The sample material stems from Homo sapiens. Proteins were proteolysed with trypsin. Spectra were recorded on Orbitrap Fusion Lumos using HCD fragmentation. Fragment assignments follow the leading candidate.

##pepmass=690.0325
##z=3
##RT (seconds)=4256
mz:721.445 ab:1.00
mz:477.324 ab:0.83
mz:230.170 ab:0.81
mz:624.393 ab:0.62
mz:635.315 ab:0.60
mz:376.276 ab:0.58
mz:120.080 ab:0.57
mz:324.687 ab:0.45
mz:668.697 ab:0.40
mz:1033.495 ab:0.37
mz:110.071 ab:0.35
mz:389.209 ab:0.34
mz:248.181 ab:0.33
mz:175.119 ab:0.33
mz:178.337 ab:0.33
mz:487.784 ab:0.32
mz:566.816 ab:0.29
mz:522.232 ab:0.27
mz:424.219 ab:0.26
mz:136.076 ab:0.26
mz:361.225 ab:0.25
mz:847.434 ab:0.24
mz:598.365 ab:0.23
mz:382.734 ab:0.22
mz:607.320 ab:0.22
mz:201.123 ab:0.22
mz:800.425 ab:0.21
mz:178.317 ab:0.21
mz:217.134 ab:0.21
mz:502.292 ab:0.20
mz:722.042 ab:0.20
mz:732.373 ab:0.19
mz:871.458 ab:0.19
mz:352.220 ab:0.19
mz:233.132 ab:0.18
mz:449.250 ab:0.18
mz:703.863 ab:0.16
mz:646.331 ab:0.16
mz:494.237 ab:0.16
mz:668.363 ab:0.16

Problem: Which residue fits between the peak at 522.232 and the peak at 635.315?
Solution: Gap 113.083: leucine or isoleucine (L/I), residue mass 113.084.

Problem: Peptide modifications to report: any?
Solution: Yes, specifically a TMT 6/10/11-plex tag on K17.

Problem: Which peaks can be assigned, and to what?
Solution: y_1 +K[TMT6plex] 376.276, y_2 +T 477.324, y_3 +F 624.393, y_4 +P 721.445, y_4++ 361.225, b_5 522.232, b_6 +L 635.315, b_7 +P 732.373, b_10 +SVD 1033.495, y_4-H2O++ 352.220, y_8-H2O++ 566.816, a_5 494.237, a_6 607.320, internal LS 201.123, internal PTHL 449.250, immonium H 110.071, immonium F 120.080, intact tag 230.170

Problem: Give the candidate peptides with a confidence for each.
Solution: DAPTHLPSVDLSNPFTK[TMT6plex] - 0.99

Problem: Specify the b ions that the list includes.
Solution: b5, b6, b7 and b10.

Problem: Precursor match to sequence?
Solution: Calc. m/z 690.0353, error -4.0 ppm.